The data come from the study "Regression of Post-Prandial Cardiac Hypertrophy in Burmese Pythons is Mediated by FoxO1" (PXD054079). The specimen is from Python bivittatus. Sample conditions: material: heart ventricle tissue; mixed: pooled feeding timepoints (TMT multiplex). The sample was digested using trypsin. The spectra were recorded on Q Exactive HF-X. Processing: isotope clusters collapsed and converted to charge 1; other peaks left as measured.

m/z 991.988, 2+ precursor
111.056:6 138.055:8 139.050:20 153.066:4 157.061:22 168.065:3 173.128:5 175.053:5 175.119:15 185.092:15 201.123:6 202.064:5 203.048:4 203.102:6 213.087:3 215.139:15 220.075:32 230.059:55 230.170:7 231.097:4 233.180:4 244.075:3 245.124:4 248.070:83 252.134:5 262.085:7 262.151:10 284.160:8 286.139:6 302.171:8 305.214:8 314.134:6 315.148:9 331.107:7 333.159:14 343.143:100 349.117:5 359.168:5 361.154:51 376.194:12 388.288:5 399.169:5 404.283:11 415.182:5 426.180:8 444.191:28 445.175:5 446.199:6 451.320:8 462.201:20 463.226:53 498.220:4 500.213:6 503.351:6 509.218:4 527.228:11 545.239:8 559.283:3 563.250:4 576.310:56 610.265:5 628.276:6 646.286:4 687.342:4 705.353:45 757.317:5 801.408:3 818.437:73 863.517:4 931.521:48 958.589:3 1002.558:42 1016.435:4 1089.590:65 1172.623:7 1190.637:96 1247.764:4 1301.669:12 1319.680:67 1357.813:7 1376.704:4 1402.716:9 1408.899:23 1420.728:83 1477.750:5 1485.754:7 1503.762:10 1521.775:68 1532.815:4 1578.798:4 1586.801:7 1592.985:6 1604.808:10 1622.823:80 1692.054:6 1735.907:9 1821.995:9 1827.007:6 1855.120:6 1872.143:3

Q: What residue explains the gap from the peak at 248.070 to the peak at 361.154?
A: With a residue mass of 113.084, leucine or isoleucine (L/I) matches the gap of 113.084.

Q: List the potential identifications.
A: C[Carbamidomethyl]SITTTETSAILEISNSR
Match confidence: 0.99

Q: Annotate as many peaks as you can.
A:
- 173.13: SI-CO internal
- 175.12: y1
- 185.09: TT-H2O internal
- 201.12: SI internal
- 203.10: TT internal
- 213.09: TE-H2O internal
- 215.14: IT internal
- 220.08: a2
- 230.06: b2-H2O
- 231.10: TE internal
- 245.12: y2-NH3
- 248.07: b2
- 262.15: y2
- 284.16: SIT-H2O internal
- 302.17: SIT internal
- 333.16: a3
- 343.14: b3-H2O
- 359.17: y3-NH3
- 361.15: b3
- 376.19: y3
- 444.19: b4-H2O
- 446.20: y4-NH3
- 462.20: b4
- 463.23: y4
- 545.24: b5-H2O
- 559.28: y5-NH3
- 563.25: b5
- 576.31: y5
- 646.29: b6-H2O
- 687.34: y6-H2O
- 705.35: y6
- 801.41: y7-NH3
- 818.44: y7
- 931.52: y8
- 1002.56: y9
- 1089.59: y10
- 1172.62: y11-H2O
- 1190.64: y11
- 1301.67: y12-H2O
- 1319.68: y12
- 1402.72: y13-H2O
- 1420.73: y13
- 1503.76: y14-H2O
- 1521.78: y14
- 1604.81: y15-H2O
- 1622.82: y15
- 1735.91: y16

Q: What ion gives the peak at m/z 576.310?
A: Assignment for m/z 576.310: y5, i.e. the last 5 residues (ISNSR), charge 1+.